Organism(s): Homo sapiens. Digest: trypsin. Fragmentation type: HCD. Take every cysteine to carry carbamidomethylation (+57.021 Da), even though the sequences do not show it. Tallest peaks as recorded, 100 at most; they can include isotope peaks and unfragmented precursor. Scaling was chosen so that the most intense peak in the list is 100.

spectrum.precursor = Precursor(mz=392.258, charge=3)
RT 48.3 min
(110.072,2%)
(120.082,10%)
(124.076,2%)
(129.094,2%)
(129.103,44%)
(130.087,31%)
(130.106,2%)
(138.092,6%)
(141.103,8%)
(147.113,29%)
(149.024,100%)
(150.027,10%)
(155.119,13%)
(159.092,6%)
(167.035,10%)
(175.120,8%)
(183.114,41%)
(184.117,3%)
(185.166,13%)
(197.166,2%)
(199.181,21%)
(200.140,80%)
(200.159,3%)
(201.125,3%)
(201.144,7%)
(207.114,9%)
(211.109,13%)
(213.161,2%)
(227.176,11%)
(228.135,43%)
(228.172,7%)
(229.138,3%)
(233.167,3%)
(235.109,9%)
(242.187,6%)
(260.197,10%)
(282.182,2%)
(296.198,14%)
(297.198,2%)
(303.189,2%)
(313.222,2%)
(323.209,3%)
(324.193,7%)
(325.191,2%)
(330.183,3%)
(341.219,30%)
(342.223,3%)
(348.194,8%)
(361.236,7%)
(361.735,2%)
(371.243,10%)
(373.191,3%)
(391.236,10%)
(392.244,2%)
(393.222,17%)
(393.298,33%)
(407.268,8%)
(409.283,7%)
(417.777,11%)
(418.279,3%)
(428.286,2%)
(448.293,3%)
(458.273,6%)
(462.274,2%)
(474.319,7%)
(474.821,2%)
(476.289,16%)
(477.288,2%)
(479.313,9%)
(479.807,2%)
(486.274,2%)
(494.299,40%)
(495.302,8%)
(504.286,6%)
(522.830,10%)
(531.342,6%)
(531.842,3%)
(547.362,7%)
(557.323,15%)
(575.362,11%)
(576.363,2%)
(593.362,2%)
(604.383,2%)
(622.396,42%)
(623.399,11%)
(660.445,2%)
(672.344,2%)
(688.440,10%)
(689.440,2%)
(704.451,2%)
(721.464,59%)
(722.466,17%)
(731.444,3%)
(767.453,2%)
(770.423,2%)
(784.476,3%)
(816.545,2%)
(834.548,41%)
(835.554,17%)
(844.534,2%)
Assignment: INLLVKSFIK (0.99)
Formula: C57H99N13O13
Monoisotopic mass: 1173.7485 Da
Matched intensity: 64%
Backbone bonds with an ion: 9 of 9
Neutral mass: 1173.752 Da
Order not fixed by the main ion series: none
Peak identities:
- 147.113: y1
- 260.197: y2
- 407.268: y3
- 494.299: y4
- 622.396: y5
- 721.464: y6
- 361.236: y6^2
- 834.548: y7
- 417.777: y7^2
- 474.319: y8^2
- 531.342: y9^2
- 228.135: b2
- 341.219: b3
- 129.103: y1-H2O
- 130.087: y1-NH3
- 242.187: y2-H2O
- 476.289: y4-H2O
- 604.383: y5-H2O
- 303.189: y5-NH3^2
- 816.545: y7-H2O
- 522.830: y9-NH3^2
- 211.109: b2-NH3
- 323.209: b3-H2O
- 324.193: b3-NH3
- 200.140: a2
- 313.222: a3
- 185.166: internal LV-CO
- 199.181: internal LL-CO
- 207.114: internal SF-CO
- 213.161: internal LV
- 227.176: internal LL
- 228.172: internal VK
- 235.109: internal SF
- 330.183: internal SFI-H2O
- 348.194: internal SFI
- 428.286: internal LVKS
- 462.274: internal VKSF
- 120.082: imm(F)
- 130.106: y1-H2O+i
- 201.144: a2+i
- 229.138: b2+i
- 342.223: b3+i
- 361.735: y6^2+i
- 418.279: y7^2+i
- 474.821: y8^2+i
- 477.288: y4-H2O+i
- 495.302: y4+i
- 531.842: y9^2+i
- 623.399: y5+i
- 722.466: y6+i
- 835.554: y7+i